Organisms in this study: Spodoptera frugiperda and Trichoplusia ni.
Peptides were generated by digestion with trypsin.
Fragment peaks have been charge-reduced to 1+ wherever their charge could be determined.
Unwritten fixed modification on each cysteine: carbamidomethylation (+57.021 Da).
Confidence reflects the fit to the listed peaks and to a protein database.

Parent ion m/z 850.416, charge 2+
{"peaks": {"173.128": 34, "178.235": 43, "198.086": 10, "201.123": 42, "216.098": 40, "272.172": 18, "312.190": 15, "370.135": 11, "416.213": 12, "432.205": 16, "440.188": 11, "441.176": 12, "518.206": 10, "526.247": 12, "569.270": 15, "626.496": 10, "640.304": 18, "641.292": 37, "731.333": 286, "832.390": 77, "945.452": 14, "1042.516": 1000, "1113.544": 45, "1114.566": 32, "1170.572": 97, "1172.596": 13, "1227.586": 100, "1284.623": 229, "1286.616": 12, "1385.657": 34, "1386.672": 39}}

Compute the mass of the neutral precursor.
A neutral mass of 1698.817 Da follows from (m/z − 1.00728) × 2.

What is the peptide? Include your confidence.
1) SLNTGGGAPLTPAMCPR	99%

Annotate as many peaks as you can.
| m/z | ion |
|---|---|
| 272.172 | y2 |
| 432.205 | y3 |
| 731.333 | y6 |
| 832.390 | y7 |
| 945.452 | y8 |
| 1042.516 | y9 |
| 1113.544 | y10 |
| 1170.572 | y11 |
| 1227.586 | y12 |
| 1284.623 | y13 |
| 1385.657 | y14 |
| 201.123 | b2 |
| 416.213 | b4 |
| 569.270 | b7-H2O |
| 640.304 | b8-H2O |
| 641.292 | b8-NH3 |
| 173.128 | a2 |
| 198.086 | internal NT-H2O |
| 216.098 | internal NT |
| 312.190 | internal PLT |
| 1386.672 | y14 13C |

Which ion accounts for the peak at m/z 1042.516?
m/z 1042.516 is assigned as y9, that is, the last 9 residues (PLTPAMCPR), charge 1+.

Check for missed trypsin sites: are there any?
None present.

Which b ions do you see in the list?
b2 and b4.